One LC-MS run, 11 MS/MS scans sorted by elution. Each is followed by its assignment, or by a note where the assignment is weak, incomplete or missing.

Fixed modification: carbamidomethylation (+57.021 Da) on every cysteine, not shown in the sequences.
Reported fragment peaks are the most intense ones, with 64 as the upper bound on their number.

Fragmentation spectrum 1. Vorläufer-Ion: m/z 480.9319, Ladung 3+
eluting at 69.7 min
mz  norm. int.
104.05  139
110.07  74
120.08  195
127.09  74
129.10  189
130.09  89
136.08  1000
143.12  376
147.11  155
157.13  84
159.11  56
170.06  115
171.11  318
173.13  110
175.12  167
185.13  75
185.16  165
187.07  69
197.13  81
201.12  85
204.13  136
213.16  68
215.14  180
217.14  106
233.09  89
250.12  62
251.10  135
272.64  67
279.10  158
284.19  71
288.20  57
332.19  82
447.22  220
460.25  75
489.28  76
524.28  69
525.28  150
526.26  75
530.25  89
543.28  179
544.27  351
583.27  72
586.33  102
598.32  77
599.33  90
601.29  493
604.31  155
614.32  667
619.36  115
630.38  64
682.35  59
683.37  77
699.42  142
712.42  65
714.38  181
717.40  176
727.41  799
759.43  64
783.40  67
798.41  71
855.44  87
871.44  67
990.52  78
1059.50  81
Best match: RGDITALIGPN[Deamidated]GAGK
Reliability: 0.98
Intensity explained: 40%
Fragment annotation: 129.10 y1-H2O; 130.09 y1-NH3; 147.11 y1; 204.13 y2; 272.64 y6++; 284.19 int LIG; 332.19 y4; 447.22 y5; 489.28 b10-NH3++; 525.28 b5-H2O; 526.26 b5-NH3; 543.28 b5; 544.27 y6; 601.29 y7; 614.32 b6; 714.38 y8; 727.41 b7

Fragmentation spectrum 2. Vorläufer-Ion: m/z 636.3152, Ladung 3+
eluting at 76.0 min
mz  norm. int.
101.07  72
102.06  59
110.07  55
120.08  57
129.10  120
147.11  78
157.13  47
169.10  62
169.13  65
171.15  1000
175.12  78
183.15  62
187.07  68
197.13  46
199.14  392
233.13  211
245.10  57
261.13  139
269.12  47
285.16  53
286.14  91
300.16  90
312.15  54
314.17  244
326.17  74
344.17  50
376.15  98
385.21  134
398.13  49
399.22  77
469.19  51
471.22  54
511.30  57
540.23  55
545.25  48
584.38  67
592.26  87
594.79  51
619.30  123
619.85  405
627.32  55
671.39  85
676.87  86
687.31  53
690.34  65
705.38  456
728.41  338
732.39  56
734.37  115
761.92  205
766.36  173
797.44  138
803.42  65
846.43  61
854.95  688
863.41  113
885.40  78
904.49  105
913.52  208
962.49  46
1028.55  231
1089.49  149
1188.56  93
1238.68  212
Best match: ISTSEEVAQVGTISAN[Deamidated]GDK
Reliability: 0.45
Fragment annotation: 101.07 imm. Q; 102.06 imm. E; 129.10 y1-H2O; 147.11 y1; 344.17 y7-H2O++; 592.26 y6; 863.41 y9; 962.49 y10

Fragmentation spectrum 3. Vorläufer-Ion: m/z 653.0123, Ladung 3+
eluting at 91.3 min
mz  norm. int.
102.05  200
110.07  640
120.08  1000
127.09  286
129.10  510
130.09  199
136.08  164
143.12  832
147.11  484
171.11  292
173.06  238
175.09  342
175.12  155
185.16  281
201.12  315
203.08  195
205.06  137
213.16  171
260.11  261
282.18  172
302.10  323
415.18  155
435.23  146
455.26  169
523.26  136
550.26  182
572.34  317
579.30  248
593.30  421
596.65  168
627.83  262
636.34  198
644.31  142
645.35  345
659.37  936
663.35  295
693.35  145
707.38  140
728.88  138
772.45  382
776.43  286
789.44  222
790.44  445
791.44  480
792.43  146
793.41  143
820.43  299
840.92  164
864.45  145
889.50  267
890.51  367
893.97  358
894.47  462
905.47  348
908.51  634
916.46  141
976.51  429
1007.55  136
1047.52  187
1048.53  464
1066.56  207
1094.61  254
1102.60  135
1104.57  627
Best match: GLFGDKITTDHISPAGSIK
Reliability: 0.90
Intensity explained: 41%
Fragment annotation: 110.07 imm. H; 120.08 imm. F; 129.10 y1-H2O; 130.09 y1-NH3; 143.12 a2; 147.11 y1; 171.11 b2; 435.23 int HISP; 455.26 y9++; 572.34 y6; 593.30 b11++; 659.37 y7; 772.45 y8; 820.43 y16++; 840.92 b17-NH3++; 893.97 y17++; 894.47 y17++ isotope; 1048.53 b10

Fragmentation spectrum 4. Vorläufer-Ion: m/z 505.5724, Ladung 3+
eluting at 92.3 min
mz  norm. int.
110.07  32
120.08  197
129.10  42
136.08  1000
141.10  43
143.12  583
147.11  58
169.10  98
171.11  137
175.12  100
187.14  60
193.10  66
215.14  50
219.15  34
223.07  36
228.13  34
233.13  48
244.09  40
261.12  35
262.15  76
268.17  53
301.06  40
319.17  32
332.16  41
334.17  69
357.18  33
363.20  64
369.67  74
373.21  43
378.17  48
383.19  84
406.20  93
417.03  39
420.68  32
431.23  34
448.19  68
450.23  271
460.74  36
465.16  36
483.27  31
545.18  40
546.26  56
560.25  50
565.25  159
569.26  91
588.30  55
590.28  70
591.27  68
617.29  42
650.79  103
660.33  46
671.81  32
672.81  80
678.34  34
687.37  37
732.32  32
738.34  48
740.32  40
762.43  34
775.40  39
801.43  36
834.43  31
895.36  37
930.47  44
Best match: GIYPAVDPLDSTSR, carrying an aluminium ion in place of three protons (+23.958 Da) at an undetermined site
Reliability: 0.90
Fragment annotation: 136.08 imm. Y; 141.10 int PA-CO; 143.12 a2; 169.10 int PA; 171.11 b2; 175.12 y1; 233.13 int YP-CO; 261.12 int YP; 262.15 y2; 268.17 int PAV; 334.17 b3; 363.20 y3; 431.23 b4; 450.23 y4; 465.16 int D[Cation:Al]PLD; 565.25 y5; 591.27 y11++; 617.29 int PAVD[Cation:Al]PL; 660.33 y6-H2O; 672.81 y12++; 678.34 y6; 740.32 b7; 775.40 y7

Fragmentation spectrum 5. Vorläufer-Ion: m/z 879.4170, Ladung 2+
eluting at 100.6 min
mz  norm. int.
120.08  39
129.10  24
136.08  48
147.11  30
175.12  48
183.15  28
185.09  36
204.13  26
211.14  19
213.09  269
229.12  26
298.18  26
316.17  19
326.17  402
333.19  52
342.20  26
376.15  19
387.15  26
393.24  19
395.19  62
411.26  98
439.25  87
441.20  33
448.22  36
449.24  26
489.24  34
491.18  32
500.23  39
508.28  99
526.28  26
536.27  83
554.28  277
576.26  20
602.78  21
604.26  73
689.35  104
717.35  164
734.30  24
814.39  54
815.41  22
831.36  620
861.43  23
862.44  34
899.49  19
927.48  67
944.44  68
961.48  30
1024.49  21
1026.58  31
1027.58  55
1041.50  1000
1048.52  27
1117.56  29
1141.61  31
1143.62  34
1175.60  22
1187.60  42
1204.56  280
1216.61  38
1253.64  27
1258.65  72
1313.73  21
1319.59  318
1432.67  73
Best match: PDLIDYPIPGNDDASR
Reliability: 0.99
Intensity explained: 79%
Fragment annotation: 136.08 imm. Y; 175.12 y1; 183.15 int PI-CO; 185.09 a2; 211.14 int PI; 213.09 b2; 229.12 int DL; 298.18 a3; 316.17 y3-NH3; 326.17 b3; 333.19 y3; 342.20 int DLI; 411.26 a4; 439.25 b4; 448.22 y4; 489.24 int IDYP; 536.27 b5-H2O; 554.28 b5; 602.78 y11++; 689.35 a6; 717.35 b6; 734.30 y7; 814.39 b7; 831.36 y8; 899.49 a8; 927.48 b8; 944.44 y9; 1041.50 y10; 1204.56 y11; 1319.59 y12; 1432.67 y13

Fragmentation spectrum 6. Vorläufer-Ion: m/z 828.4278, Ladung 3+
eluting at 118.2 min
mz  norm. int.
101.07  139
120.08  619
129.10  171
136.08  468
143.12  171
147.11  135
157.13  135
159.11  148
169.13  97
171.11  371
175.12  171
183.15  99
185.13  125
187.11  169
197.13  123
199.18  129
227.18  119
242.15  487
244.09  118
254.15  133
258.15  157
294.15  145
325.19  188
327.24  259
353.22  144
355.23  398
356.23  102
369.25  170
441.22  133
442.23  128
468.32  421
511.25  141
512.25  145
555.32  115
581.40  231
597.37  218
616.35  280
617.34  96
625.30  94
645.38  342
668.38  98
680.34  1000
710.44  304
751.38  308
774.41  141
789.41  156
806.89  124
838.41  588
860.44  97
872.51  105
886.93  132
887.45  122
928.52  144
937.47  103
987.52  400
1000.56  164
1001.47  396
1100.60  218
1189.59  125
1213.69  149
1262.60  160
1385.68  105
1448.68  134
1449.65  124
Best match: VAAIIIEPVQGEGGFYSAPAAFM[Oxidation]K at M+1
Reliability: 0.99
Intensity explained: 67%
Fragment annotation: 101.07 imm. Q; 120.08 imm. F; 129.10 y1-H2O; 136.08 imm. Y; 143.12 a2; 147.11 y1; 157.13 int AI-CO; 169.13 int PV-CO; 171.11 b2; 185.13 int AI; 197.13 int PV; 199.18 int II-CO; 227.18 int II; 242.15 b3; 244.09 int GEG; 294.15 y2; 325.19 int PVQ; 327.24 a4; 355.23 b4; 369.25 int AAII; 441.22 y3; 468.32 b5; 511.25 int PVQGE; 512.25 y4; 581.40 b6; 616.35 y6-CH4SO; 680.34 y6; 710.44 b7; 751.38 y7; 774.41 y8-CH4SO; 838.41 y8; 886.93 y17++; 1001.47 y9; 1262.60 y12

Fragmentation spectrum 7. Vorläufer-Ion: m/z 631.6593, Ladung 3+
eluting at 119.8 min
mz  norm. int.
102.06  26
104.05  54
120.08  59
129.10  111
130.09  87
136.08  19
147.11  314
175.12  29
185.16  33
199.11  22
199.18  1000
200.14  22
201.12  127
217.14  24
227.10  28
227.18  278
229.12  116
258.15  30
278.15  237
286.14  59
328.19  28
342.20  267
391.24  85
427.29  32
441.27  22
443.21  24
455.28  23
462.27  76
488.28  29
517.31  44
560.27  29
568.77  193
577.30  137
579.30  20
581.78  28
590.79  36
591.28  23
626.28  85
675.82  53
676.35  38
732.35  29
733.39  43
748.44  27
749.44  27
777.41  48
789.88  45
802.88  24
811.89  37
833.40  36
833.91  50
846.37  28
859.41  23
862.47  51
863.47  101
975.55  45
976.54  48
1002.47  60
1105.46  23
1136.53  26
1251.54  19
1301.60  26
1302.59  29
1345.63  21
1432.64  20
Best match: LLDIVDPTPQTVDALMK with an aluminium ion in place of three protons (+23.958 Da); the site is not settled
Reliability: 0.90
Fragment annotation: 104.05 imm. M; 129.10 y1-H2O; 130.09 y1-NH3; 147.11 y1; 199.11 int PT; 199.18 a2; 201.12 int TV; 227.18 b2; 229.12 int LD; 278.15 y2; 286.14 int VDA; 328.19 int DIV; 342.20 b3; 391.24 y3; 427.29 a4; 441.27 int LDIV; 455.28 b4; 462.27 y4; 577.30 y5; 777.41 y7

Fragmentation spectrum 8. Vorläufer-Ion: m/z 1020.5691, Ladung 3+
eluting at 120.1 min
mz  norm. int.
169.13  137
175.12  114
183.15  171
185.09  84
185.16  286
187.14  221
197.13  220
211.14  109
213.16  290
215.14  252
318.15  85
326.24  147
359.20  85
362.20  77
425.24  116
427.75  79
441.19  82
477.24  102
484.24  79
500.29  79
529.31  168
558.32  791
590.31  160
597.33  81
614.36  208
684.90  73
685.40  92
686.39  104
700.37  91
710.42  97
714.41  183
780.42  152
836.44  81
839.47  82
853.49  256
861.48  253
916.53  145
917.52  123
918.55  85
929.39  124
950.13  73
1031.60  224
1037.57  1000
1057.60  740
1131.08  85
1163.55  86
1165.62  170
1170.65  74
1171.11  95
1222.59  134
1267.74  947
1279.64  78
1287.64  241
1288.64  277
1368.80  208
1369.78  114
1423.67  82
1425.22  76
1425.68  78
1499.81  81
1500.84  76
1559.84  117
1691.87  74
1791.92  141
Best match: VIIAGAGGAAHLPGMTAAMTPLPVFGVPVQSK at M+1
Reliability: 0.90
Intensity explained: 52%
Fragment annotation: 169.13 int PV-CO; 183.15 int LP-CO; 185.16 a2; 197.13 int PV; 211.14 int LP; 213.16 b2; 326.24 b3; 362.20 y3; 500.29 int PVFGV; 529.31 y10++; 558.32 y5; 684.90 y13++; 685.40 y13++ isotope; 700.37 b16-H2O++; 710.42 b9; 714.41 y7; 780.42 b18++; 861.48 y8; 1031.60 b12; 1057.60 y10; 1131.08 y22-NH3++; 1267.74 y12; 1368.80 y13; 1499.81 y14; 1559.84 b18; 1791.92 b20

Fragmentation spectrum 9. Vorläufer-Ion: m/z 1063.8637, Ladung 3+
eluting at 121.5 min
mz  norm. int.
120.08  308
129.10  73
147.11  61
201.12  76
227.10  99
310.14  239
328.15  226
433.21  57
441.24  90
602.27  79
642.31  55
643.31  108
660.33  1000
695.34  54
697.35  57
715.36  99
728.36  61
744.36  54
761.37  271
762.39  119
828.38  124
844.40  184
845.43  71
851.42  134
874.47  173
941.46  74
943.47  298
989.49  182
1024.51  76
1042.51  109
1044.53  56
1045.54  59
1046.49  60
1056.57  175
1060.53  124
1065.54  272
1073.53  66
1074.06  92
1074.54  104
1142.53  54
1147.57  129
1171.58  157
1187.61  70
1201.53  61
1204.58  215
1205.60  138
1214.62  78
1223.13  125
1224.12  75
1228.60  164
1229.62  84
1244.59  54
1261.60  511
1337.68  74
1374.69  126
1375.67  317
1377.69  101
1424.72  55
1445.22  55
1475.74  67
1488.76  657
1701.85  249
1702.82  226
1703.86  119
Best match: KASEDALEVIN[Deamidated]GFLPETLGGSADLTPSNNTK
Reliability: 0.99
Intensity explained: 76%
Fragment annotation: 120.08 imm. F; 129.10 y1-H2O; 147.11 y1; 227.10 int PE; 310.14 int PET-H2O; 328.15 int PET; 433.21 int IN[Deamidated]GF; 441.24 int LPET; 602.27 b6; 642.31 y6-H2O; 643.31 y6-NH3; 660.33 y6; 697.35 b7-H2O; 715.36 b7; 744.36 y7-NH3; 761.37 y7; 844.40 b8; 851.42 y17++; 874.47 y8; 943.47 b9; 989.49 y9; 1042.51 y10-H2O; 1056.57 b10; 1060.53 y10; 1065.54 b21++; 1147.57 y11; 1171.58 b11; 1204.58 y12; 1228.60 b12; 1229.62 y24-NH3++; 1244.59 y13-NH3; 1261.60 y13; 1374.69 y14; 1375.67 b13; 1475.74 y15; 1488.76 b14; 1701.85 y17

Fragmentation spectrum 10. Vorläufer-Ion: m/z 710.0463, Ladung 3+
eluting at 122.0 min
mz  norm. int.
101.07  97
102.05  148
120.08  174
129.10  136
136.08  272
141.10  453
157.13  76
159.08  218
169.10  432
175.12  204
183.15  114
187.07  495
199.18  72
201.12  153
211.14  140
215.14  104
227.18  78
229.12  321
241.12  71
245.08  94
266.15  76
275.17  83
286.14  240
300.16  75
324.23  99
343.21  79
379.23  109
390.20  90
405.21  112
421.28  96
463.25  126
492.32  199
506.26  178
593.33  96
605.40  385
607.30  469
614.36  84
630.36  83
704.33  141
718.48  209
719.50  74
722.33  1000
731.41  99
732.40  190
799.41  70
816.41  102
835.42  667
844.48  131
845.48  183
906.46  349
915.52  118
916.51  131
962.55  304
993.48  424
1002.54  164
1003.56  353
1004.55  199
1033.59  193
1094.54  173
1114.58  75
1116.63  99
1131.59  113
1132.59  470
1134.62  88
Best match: APPILILDEATSALDTTTER at M+1
Reliability: 0.99
Intensity explained: 62%
Fragment annotation: 102.05 imm. E; 141.10 a2; 159.08 int SA; 169.10 b2; 175.12 y1; 183.15 int PI-CO; 199.18 int IL-CO; 201.12 int LD-CO; 211.14 int PI; 227.18 int IL; 229.12 int LD; 245.08 int DE; 266.15 b3; 300.16 int ALD; 324.23 int PIL; 379.23 b4; 405.21 y3; 421.28 int PPIL; 492.32 b5; 506.26 y4; 605.40 b6; 607.30 y5; 704.33 y6-H2O; 718.48 b7; 722.33 y6; 835.42 y7; 906.46 y8; 962.55 b9; 993.48 y9; 1033.59 b10; 1094.54 y10; 1116.63 b11-H2O

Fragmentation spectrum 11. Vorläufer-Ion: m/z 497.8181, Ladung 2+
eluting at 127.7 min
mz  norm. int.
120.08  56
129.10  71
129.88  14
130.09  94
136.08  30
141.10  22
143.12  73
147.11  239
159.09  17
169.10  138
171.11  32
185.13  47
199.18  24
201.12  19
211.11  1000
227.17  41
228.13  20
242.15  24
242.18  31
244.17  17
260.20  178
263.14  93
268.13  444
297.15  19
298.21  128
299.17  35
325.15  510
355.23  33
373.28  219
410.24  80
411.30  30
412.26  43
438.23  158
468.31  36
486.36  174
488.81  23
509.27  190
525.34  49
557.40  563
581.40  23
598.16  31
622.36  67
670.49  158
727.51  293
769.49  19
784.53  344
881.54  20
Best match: LN[Ammonia-loss]GGLAILLK
Reliability: 0.75
Fragment annotation: 129.10 y1-H2O; 130.09 y1-NH3; 143.12 int GL-CO; 147.11 y1; 171.11 int GL; 185.13 int LA; 199.18 int IL-CO; 211.11 b2; 227.17 int IL; 228.13 int GGL; 242.15 int GLA; 242.18 y2-H2O; 260.20 y2; 268.13 b3; 297.15 a4; 298.21 int LAI; 299.17 int GGLA; 325.15 b4; 355.23 int GLAI; 373.28 y3; 410.24 a5; 411.30 int LAIL; 438.23 b5; 486.36 y4; 488.81 parent-H2O++; 509.27 b6; 557.40 y5; 622.36 b7; 670.49 y6; 727.51 y7; 784.53 y8; 881.54 y9

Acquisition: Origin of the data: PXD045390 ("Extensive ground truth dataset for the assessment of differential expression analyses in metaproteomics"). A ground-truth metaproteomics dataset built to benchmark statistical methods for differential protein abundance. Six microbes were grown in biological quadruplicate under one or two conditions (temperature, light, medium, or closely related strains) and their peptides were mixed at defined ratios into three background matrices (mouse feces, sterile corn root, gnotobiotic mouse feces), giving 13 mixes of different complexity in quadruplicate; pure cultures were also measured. The enzyme used for digestion was trypsin. MS/MS on Orbitrap Exploris 480, fragmentation by HCD.